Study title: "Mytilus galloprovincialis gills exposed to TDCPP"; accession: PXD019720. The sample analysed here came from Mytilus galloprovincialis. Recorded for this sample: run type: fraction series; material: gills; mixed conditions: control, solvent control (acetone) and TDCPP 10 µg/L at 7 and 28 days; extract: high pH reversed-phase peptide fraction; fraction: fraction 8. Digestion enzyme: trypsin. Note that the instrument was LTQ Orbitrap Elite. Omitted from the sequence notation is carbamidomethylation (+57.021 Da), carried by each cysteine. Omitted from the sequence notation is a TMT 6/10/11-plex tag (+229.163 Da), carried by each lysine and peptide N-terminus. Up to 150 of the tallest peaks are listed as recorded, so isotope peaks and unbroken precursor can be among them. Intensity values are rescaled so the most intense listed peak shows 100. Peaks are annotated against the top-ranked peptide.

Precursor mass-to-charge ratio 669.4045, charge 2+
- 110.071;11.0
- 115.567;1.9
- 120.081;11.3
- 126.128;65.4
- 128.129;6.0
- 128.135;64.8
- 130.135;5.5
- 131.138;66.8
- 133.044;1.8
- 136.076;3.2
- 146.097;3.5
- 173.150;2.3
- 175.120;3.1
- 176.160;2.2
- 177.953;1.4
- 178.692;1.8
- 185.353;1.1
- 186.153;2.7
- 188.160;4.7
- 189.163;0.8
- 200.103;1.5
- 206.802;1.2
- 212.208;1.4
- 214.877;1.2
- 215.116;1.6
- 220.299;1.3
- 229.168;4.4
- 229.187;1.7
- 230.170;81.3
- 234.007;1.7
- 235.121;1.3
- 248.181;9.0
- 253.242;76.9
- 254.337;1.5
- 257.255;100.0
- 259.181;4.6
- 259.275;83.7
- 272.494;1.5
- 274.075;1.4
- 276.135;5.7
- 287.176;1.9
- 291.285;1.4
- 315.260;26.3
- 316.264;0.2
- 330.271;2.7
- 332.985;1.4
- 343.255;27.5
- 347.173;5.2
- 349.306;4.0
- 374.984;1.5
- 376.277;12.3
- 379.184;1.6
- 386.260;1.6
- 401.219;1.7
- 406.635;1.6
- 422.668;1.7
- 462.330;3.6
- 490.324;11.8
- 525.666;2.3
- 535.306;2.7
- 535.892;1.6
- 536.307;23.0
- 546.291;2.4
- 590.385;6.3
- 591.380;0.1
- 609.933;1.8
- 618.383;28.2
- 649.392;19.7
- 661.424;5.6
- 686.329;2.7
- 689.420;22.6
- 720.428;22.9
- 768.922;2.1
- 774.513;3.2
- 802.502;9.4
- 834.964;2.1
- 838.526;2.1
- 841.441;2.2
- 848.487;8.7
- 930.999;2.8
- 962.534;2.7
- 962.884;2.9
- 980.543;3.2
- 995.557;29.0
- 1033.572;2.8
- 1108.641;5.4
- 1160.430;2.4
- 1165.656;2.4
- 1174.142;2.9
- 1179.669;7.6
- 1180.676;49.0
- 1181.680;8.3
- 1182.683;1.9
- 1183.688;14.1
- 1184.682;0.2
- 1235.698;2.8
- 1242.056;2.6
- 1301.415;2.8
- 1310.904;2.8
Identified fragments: 120.08 (immonium F); 126.13 (reporter); 128.13 (reporter); 128.14 (reporter); 130.14 (reporter); 131.14 (reporter); 133.04 (immonium C(cam)); 230.17 (intact tag); 315.26 (a1); 316.26 (a1 isotope); 343.26 (b1); 347.17 (int(FQA)); 376.28 (y1); 462.33 (a2); 490.32 (b2); 536.31 (y2); 590.39 (a3); 618.38 (b3); 649.39 (y3); 661.42 (a4); 689.42 (b4); 720.43 (y4); 774.51 (a5); 802.50 (b5); 848.49 (y5); 962.53 (b6); 995.56 (y6)
Call: IFQAICK, probability 0.99
Calculated monoisotopic mass: 1336.7943 Da
Mass error: +0.1 ppm
Intensity explained: 53%
Bonds covered: 6 of 6
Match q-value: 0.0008
Protein: Collagen, type VI, alpha (MGAL_10B022863, A0A8B6H779)
Taxon: Mytilus galloprovincialis